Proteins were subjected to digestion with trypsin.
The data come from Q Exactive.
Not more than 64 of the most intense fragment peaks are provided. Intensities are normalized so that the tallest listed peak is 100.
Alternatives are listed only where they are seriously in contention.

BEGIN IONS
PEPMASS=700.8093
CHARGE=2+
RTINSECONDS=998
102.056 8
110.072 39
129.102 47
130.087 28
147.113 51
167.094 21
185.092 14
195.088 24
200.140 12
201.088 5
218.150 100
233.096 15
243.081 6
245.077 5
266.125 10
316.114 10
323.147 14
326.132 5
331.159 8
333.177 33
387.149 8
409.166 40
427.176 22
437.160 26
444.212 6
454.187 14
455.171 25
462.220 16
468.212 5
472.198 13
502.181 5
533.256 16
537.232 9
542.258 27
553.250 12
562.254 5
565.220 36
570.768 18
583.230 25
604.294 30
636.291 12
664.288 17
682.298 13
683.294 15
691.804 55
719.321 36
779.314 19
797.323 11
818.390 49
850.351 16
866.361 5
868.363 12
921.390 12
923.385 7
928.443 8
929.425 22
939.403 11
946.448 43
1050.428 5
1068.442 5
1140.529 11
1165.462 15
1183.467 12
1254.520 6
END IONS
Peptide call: EMGHQVDAAEDAK
Assignment confidence: 99%
Modified residues: none; Formula: C56H89N17O23S; Monoisotopic mass: 1399.6038 Da; Matched intensity: 88%; Cleavages seen: 12 of 12; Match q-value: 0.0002; Residues whose order the peaks leave open: none
Matched peaks: 147.11 (y1), 218.15 (y2), 333.18 (y3), 462.22 (y4), 533.26 (y5), 604.29 (y6), 719.32 (y7), 818.39 (y8), 946.45 (y9), 542.26 (y10^2), 1140.53 (y11), 570.77 (y11^2), 636.29 (y12^2), 455.17 (b4), 583.23 (b5), 682.30 (b6), 797.32 (b7), 868.36 (b8), 939.40 (b9), 1068.44 (b10), 1183.47 (b11), 129.10 (y1-H2O), 130.09 (y1-NH3), 200.14 (y2-H2O), 444.21 (y4-H2O), 928.44 (y9-H2O), 929.43 (y9-NH3), 562.25 (y11-NH3^2), 243.08 (b2-H2O), 437.16 (b4-H2O), 565.22 (b5-H2O), 664.29 (b6-H2O), 779.31 (b7-H2O), 850.35 (b8-H2O), 921.39 (b9-H2O), 1050.43 (b10-H2O), 1165.46 (b11-H2O), 102.06 (a1), 233.10 (a2), 427.18 (a4), 691.80 (precursor-H2O^2), 167.09 (int. GH-CO), 195.09 (int. GH), 201.09 (int. AE), 245.08 (int. ED), 266.13 (int. HQ), 316.11 (int. AED), 323.15 (int. GHQ), 387.15 (int. DAAE), 454.19 (int. MGHQ), 110.07 (immonium H)